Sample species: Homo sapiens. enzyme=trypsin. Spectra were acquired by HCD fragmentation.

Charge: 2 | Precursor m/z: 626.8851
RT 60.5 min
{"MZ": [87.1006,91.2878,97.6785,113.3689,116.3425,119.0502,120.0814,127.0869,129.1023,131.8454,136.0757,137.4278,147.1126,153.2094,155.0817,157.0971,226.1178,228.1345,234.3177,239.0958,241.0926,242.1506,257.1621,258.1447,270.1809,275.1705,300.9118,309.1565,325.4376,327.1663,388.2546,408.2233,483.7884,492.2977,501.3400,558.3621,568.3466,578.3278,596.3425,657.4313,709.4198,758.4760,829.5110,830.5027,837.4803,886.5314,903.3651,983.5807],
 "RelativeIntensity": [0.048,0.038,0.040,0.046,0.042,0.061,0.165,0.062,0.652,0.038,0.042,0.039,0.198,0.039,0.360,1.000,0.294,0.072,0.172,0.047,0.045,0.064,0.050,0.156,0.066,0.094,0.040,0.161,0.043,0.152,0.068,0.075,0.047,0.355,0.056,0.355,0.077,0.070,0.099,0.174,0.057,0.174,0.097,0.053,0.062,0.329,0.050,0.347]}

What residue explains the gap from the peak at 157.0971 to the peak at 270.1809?
The observed gap, 113.0838, agrees with the residue mass of leucine or isoleucine (L/I), 113.0841.

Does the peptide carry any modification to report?
Yes, the peptide carries carbamylation on the N-terminus.

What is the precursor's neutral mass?
The calculation (m/z − 1.00728) × 2 returns 1251.756 Da.

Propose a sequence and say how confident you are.
[+43.0058]-LIPGATVGLLQK
How sure: very strong, 99%
Not ruled out: none

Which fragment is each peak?
147.1126 y1 +K | 275.1705 y2 +Q | 388.2546 y3 +L | 501.3400 y4 +L | 558.3621 y5 +G | 657.4313 y6 +V | 758.4760 y7 +T | 829.5110 y8 +A | 886.5314 y9 +G | 983.5807 y10 +P | 492.2977 y10++ | 157.0971 b1 +[+43.0058]-L | 270.1809 b2 +I | 596.3425 b6 | 257.1621 y2-H2O | 258.1447 y2-NH3 | 483.7884 y10-NH3++ | 578.3278 b6-H2O | 129.1023 a1 | 568.3466 a6 | 127.0869 PG-CO internal | 155.0817 PG internal | 226.1178 PGA internal | 242.1506 LQ internal | 327.1663 PGAT internal

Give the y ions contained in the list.
y1, y2, y3, y4, y5, y6, y7, y8, y9 and y10.

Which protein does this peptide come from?
Integrin beta-6 (ITGB6, P18564), residues 344 to 355.

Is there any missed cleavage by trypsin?
Count: 0.

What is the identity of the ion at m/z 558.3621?
m/z 558.3621: y5, the last 5 residues (GLLQK), charge 1+.